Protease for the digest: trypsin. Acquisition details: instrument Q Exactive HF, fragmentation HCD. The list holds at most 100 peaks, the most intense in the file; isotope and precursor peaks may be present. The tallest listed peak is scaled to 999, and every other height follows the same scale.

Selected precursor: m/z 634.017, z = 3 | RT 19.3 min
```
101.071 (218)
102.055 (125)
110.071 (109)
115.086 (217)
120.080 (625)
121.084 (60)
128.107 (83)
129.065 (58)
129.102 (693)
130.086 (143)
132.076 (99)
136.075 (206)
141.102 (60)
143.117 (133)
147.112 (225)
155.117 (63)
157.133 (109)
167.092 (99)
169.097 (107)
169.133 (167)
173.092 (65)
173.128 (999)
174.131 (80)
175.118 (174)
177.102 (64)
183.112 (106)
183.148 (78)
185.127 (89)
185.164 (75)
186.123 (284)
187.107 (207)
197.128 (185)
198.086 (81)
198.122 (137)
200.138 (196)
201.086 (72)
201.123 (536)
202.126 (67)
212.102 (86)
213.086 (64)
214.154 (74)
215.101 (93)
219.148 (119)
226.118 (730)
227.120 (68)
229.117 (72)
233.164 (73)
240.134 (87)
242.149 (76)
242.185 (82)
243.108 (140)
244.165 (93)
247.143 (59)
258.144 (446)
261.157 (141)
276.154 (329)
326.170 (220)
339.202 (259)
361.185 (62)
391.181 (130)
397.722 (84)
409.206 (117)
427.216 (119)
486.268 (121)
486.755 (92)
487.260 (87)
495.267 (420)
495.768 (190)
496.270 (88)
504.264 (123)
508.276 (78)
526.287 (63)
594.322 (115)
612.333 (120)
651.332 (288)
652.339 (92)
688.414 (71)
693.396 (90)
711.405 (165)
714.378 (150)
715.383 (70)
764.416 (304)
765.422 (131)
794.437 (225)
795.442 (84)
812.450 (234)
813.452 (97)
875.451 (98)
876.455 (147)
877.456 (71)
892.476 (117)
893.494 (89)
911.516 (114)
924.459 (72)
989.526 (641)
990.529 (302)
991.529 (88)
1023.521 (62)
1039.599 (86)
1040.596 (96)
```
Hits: {"TVGKPVETVPQIFLDEK": "98%"}
Modified residues: none
Chemical formula: C87H142N20O27
Backbone bonds with an ion: 13 of 16
Measured neutral mass: 1899.029 Da
Stretches of unproven order: T1-V2, K4-P5, V6-E7
Explained peaks: a2 (173.128), PQ internal (226.118), y1-H2O (129.102), y8 (989.526), imm. F (120.080), b2 (201.123), b3 (258.144), y8(2+) (495.267), y2 (276.154), y6 (764.416), y8 isotope (990.529), y5 (651.332), GK internal (186.123), PQI internal (339.202), b8 (812.450), y1 (147.112), b8-H2O (794.437), y5(2+) (326.170), imm. Q (101.071), y8(2+) isotope (495.768), PV internal (197.128), PV-CO internal (169.133), b7 (711.405), PQIFLD internal (714.378), y1-NH3 (130.086), IF internal (261.157), PQ-CO internal (198.122), y6 isotope (765.422), y3 (391.181), imm. E (102.055), y4 (504.264), PQIF internal (486.268), PVET internal (427.216), y7 (892.476), b9 (911.516), b2-H2O (183.112), y7-NH3 (875.451), b8 isotope (813.452), y8-NH3(2+) (486.755), y5 isotope (652.339), b7-H2O (693.396), y8(2+) 2nd isotope (496.270), y8 2nd isotope (991.529), b3-H2O (240.134), y8-NH3(2+) isotope (487.260), b8-H2O(2+) (397.722), b8-H2O isotope (795.442), a2 isotope (174.131), b5(2+) (242.149), IF-CO internal (233.164), VE internal (229.117), PQIFLD internal isotope (715.383), PQ internal isotope (227.120), b2 isotope (202.126), PVETV internal (526.287), imm. F isotope (121.084)